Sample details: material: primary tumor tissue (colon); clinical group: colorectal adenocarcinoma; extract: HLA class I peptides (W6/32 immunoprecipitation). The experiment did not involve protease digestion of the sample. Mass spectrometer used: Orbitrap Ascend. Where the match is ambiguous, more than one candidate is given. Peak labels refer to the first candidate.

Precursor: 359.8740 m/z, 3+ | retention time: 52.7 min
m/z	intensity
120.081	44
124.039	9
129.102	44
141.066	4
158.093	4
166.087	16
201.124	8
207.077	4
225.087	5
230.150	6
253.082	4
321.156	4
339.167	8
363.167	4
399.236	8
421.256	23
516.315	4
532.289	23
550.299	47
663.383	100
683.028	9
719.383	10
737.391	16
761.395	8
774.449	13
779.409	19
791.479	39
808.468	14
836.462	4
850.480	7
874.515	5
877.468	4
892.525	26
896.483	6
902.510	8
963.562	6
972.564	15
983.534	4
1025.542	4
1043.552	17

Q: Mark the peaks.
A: {"166.087": "y1 +F", "421.256": "y3 +RV", "550.299": "y4 +E", "663.383": "y5 +L", "791.479": "y6 +K", "892.525": "y7 +T", "963.562": "y8 +A", "532.289": "y4-18", "774.449": "y6-17", "874.515": "y7-18", "158.093": "a2", "230.150": "internal TK", "399.236": "internal LER", "120.081": "immonium F"}

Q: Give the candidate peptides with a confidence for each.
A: NATKLERVF
How sure: 99%

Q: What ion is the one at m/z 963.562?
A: That peak, m/z 963.562, is y8: the last 8 residues (ATKLERVF), charge 1+.

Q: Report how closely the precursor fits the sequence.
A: Calc. m/z 359.8732, error +2.2 ppm.

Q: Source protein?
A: DDB1- and CUL4-associated factor 13 (DCAF13, Q9NV06), residues 46 to 54.

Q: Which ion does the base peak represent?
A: m/z 663.383 corresponds to y5, i.e. the last 5 residues (LERVF), charge 1+.